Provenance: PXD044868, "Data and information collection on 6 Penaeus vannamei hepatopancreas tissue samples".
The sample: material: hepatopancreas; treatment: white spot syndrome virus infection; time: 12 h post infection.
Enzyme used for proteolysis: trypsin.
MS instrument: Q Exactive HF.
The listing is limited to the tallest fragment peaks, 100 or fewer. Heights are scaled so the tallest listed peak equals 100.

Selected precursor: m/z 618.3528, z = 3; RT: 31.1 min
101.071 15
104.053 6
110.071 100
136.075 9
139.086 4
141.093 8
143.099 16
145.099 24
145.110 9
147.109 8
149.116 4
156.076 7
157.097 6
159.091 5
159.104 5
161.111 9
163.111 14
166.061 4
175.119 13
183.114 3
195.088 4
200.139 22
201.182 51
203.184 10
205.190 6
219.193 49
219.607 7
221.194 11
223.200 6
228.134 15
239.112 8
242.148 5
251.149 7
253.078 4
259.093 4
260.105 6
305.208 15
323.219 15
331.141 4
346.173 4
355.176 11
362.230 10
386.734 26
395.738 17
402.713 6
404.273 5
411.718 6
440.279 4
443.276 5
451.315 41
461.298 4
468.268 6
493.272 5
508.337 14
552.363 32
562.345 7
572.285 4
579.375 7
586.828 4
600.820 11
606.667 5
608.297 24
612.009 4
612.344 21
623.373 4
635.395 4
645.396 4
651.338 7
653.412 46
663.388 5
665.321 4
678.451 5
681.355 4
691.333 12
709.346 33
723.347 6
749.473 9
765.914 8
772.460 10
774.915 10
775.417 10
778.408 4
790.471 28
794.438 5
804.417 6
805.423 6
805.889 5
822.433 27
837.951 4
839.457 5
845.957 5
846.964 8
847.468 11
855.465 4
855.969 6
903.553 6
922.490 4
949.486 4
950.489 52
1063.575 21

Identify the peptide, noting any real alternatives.
1. (+304.21)-GMDTIQIHTTK(+304.21) (confidence 0.99)

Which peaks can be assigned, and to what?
{"immonium Q": 101.071, "immonium M": 104.053, "immonium H": 110.071, "int HT": 239.112, "int IQ": 242.148, "int IH": 251.149, "b1": 362.230, "y4-18^2": 386.734, "y4^2": 395.738, "y5-18^2": 443.276, "y1": 451.315, "b2": 493.272, "y2": 552.363, "b8^2": 600.820, "b3": 608.297, "precursor-18^3": 612.344, "y8^2": 623.373, "y3-18": 635.395, "b9^2": 651.338, "y3": 653.412, "a4": 681.355, "b4-18": 691.333, "b4": 709.346, "y4-18": 772.460, "y4": 790.471, "a5": 794.438, "b5-18": 804.417, "b5-18+i": 805.423, "b5": 822.433, "y5": 903.553, "a6": 922.490, "b6": 950.489, "b7": 1063.575}

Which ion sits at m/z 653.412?
That's y3 at m/z 653.412, in other words the last 3 residues (TTK), charge 1+.

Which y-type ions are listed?
y1, y2, y3, y4, y5 and y8.